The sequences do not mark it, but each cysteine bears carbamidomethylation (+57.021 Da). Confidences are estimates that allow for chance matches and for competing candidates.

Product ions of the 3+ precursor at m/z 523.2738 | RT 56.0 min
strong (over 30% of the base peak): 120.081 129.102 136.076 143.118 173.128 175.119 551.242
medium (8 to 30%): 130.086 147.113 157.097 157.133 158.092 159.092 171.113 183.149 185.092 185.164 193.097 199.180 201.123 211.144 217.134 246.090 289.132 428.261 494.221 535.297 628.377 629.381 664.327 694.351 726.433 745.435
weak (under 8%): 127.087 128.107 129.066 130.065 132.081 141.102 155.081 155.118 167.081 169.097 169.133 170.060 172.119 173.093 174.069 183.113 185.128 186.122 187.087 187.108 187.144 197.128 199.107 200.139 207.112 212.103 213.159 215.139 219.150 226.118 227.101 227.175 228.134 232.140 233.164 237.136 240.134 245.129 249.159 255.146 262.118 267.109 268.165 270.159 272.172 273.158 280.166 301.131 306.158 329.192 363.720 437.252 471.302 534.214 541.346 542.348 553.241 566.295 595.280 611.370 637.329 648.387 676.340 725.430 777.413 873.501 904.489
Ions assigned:
551.242,y5
175.119,y1
173.128,a2
201.123,b2
664.327,y6
694.351,b7
158.092,y1-NH3
289.132,y2-NH3
494.221,y4
246.090,int GGM
183.113,b2-H2O
228.134,int LGG
566.295,b5
306.158,y2
437.252,b4
226.118,int AGP
637.329,b6
904.489,b9
777.413,y7
676.340,b7-H2O
534.214,y5-NH3
268.165,int GPL
Proposed sequence: VTVHEAGPLLGGMMR (99%)
Mods: none
Formula: C67H114N20O19S2
Precursor mass error: -0.9 ppm
Intensity explained: 30%
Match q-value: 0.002
Observed mass: 1566.800 Da
Residues whose order the peaks leave open: V1-T2, V3-H4, G12-M13

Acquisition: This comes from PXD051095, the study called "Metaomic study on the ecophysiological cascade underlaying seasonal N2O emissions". Sample details: organism: wastewater treatment plant microbial community; extract: total protein, tryptic peptides. Proteolytic enzyme: trypsin. Precursors were fragmented using HCD; instrument: Q Exactive Plus.